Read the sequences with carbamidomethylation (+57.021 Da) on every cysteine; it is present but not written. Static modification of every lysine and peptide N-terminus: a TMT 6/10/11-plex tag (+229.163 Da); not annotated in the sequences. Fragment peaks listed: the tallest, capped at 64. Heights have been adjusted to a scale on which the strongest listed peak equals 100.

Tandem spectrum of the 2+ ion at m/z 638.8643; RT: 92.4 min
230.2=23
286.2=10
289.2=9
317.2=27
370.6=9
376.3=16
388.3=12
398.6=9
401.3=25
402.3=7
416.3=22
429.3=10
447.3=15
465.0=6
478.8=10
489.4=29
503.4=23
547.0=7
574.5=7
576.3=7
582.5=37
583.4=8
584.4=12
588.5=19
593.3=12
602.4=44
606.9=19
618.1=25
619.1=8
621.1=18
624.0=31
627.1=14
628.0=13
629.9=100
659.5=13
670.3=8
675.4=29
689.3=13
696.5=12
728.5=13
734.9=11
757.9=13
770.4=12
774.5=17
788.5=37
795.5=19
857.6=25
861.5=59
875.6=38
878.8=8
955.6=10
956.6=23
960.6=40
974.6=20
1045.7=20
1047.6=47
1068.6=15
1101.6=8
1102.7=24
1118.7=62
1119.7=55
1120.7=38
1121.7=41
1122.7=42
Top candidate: SVSVWSVAGR [very high, 99%]
PTMs: only the fixed ones; Theoretical neutral mass: 1275.7138 Da; Intensity explained: 45%; Bonds covered: 9 of 9
Annotation: 402.3 (y4) | 489.4 (y5) | 675.4 (y6) | 774.5 (y7) | 861.5 (y8) | 960.6 (y9) | 317.2 (b1) | 416.3 (b2) | 503.4 (b3) | 602.4 (b4) | 788.5 (b5) | 875.6 (b6) | 974.6 (b7) | 1045.7 (b8) | 1102.7 (b9) | 286.2 (y3-NH3) | 584.4 (b4-H2O) | 857.6 (b6-H2O) | 956.6 (b7-H2O) | 289.2 (a1) | 388.3 (a2) | 574.5 (a4) | 629.9 (prec-H2O^2)

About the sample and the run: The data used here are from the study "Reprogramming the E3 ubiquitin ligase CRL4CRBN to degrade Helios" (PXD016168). The material is from Homo sapiens. Digestion: trypsin. The instrument in this experiment was Orbitrap Fusion Lumos; ions were fragmented by CID. Fragment masses are of low resolution, good to about 0.5 m/z.